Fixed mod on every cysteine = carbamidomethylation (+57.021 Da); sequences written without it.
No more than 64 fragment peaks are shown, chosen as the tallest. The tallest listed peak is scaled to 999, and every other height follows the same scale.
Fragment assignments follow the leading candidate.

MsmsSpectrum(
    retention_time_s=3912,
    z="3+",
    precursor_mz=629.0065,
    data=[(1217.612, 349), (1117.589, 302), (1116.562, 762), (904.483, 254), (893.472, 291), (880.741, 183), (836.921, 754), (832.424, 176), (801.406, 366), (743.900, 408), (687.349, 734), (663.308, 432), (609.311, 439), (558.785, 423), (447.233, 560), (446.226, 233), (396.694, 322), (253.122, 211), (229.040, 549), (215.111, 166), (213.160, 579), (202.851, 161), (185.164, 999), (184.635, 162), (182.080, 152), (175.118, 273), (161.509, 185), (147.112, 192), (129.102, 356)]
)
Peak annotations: 175.118 y1 | 185.164 a2 | 213.160 b2 | 215.111 y4-18^2+ | 447.233 y4 | 558.785 y10^2+ | 609.311 y11^2+ | 663.308 y6 | 687.349 y13^2+ | 743.900 y14^2+ | 801.406 y15^2+ | 836.921 y16^2+ | 893.472 y17^2+ | 904.483 y8 | 1116.562 y10 | 1217.612 y11
Peptide: VLADLGVTPDKITN[+0.9840]SGQR
How sure: very strong
Chemical formula: C80H137N23O29 | Theoretical neutral mass: 1883.9953 Da | Precursor mass error: +1.3 ppm | Backbone bonds with an ion: 11 of 17 | Protein: Protein kinase C epsilon type (PRKCE, Q02156) | Position in protein: 302-319 | Protein's organism: Homo sapiens | Precursor neutral mass: 1883.998 Da | Order not shown by the fragments: G6-V7, P9-D10, K11-I12, T13-N14, S15-Q17

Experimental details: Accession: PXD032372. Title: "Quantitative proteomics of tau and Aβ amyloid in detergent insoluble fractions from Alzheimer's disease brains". Organism(s): Homo sapiens. Experimental condition: material: frontal cortex; clinical group: Alzheimer's disease. The peptides result from digestion with trypsin. The measurements used Orbitrap Eclipse as the mass spectrometer and HCD for fragmentation.